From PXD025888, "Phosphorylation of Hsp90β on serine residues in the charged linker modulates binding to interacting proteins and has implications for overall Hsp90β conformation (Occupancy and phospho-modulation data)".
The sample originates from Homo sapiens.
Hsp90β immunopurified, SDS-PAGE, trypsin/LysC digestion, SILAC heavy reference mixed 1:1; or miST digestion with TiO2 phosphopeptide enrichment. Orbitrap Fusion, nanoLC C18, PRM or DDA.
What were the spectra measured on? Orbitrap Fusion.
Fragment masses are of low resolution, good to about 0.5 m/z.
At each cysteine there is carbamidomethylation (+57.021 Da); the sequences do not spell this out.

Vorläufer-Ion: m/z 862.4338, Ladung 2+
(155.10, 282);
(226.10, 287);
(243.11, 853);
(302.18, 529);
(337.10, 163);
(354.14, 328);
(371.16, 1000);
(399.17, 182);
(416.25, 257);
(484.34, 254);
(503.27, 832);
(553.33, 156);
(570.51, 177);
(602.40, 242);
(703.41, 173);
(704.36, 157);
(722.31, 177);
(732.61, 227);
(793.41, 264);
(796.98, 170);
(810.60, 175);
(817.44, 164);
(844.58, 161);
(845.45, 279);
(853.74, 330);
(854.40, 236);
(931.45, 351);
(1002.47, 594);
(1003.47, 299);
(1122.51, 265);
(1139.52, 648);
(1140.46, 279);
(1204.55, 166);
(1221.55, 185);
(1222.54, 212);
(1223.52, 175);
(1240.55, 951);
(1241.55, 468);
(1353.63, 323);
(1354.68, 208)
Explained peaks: 371.16 b3, 1240.55 y11, 243.11 b2, 503.27 y4, 1139.52 y10, 1002.47 y9, 302.18 y2, 1241.55 y11 M+1, 931.45 y8, 853.74 prec-H2O²⁺, 354.14 b3-NH3, 1353.63 y12, 226.10 b2-NH3, 155.10 y1, 1140.46 y10 M+1, 1122.51 b10, 793.41 b7, 416.25 y3, 484.34 b4, 602.40 y5, 854.40 prec-NH3²⁺, 732.61 y13-H2O²⁺, 1222.54 y11-H2O, 1354.68 y12 M+1, 1221.55 b11, 399.17 y3-NH3, 570.51 y10²⁺, 722.31 b6, 1223.52 y11-H2O M+1, 703.41 y6, 1204.55 b11-NH3, 817.44 y7
First choice: NQQITHANNTVSNFK[Label:13C(6)15N(2)]
Reliability: high
Mods: a heavy SILAC label on K15; Chemical formula: C66[13C]6H114N22[15N]2O25; Calculated monoisotopic mass: 1722.8529 Da; Bond coverage: 13 of 14; Organism: Homo sapiens; Order not fixed by the main ion series: N1-Q2